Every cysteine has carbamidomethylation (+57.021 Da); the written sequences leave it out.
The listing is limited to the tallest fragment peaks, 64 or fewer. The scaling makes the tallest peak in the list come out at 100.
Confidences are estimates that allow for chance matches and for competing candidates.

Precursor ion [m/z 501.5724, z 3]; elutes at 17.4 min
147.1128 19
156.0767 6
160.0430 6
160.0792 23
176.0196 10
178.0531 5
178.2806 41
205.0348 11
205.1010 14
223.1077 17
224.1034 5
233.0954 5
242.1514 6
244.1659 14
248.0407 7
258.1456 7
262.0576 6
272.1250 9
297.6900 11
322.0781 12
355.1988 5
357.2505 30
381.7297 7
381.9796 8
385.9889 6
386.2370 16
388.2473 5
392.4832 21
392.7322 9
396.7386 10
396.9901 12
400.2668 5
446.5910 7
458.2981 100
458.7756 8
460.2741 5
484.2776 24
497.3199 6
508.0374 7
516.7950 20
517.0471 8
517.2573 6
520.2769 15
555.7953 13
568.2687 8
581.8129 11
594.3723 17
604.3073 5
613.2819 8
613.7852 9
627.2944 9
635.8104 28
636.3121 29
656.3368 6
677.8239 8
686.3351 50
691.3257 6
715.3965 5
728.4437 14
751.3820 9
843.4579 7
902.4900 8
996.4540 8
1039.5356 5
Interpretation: MTCAHCRTPLQK
Chance of being right: 99%
PTMs: only the fixed ones
Mass error: +0.1 ppm
Explained intensity: 24%
Backbone bonds with an ion: 6 of 11
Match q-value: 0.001
Precursor neutral mass: 1501.695 Da
Residues whose order the peaks leave open: C6-Q11
Ion assignments: 147.1128: y1, 902.4900: y7, 520.2769: y8^2+, 555.7953: y9^2+, 635.8104: y10^2+, 686.3351: y11^2+, 233.0954: b2, 258.1456: y2-NH3, 627.2944: y10-NH3^2+, 677.8239: y11-NH3^2+, 205.1010: a2, 636.3121: y10^2+ isotope

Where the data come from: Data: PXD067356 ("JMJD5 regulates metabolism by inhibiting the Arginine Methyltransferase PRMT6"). Species listed for the study: Homo sapiens and Mus musculus. Sample conditions: genotype: JMJD5 wild type. Digested with trypsin. Mass spectrometer: Orbitrap Fusion Lumos. Fragmentation method: HCD.